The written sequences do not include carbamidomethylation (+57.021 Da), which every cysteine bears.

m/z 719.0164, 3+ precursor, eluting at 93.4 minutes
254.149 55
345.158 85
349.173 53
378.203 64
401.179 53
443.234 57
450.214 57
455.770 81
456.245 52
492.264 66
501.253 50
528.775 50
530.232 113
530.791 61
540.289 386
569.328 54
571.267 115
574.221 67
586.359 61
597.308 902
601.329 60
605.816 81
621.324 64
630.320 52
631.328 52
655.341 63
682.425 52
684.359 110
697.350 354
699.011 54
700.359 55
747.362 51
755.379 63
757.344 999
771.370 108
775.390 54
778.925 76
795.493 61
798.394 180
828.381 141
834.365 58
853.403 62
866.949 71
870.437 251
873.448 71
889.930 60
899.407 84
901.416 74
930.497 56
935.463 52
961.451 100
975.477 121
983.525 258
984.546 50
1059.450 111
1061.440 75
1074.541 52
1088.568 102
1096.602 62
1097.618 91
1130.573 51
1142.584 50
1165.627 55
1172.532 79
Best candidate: WVEIQDVILCAACGPPGGGR, probability 99%
Mods: only the fixed ones
Chemical formula: C93H147N27O28S2
Calculated monoisotopic mass: 2154.0350 Da
Intensity explained: 53%
Cleavages seen: 11 of 19
Residues the ladder does not order: W1-V2, E3-D6, P16-R20
Labelled peaks: 345.158 is int. LCA; 443.234 is y(5); 450.214 is y(10)^2+; 456.245 is int. IQDV; 530.232 is y(11)^2+; 540.289 is y(6); 597.308 is y(7); 757.344 is y(8); 771.370 is b(6); 828.381 is y(9); 853.403 is b(7)-17; 870.437 is b(7); 899.407 is y(10); 935.463 is y(18)^2+; 983.525 is b(8); 1059.450 is y(11); 1096.602 is b(9); 1172.532 is y(12)

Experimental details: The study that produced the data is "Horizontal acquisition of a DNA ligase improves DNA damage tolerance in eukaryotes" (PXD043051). Sample organism: Adineta vaga. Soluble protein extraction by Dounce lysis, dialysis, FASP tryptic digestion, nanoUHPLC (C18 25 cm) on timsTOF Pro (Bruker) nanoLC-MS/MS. The sample: material: whole animal soluble protein extract. Protease for the digest: trypsin. Which instrument? timsTOF Pro.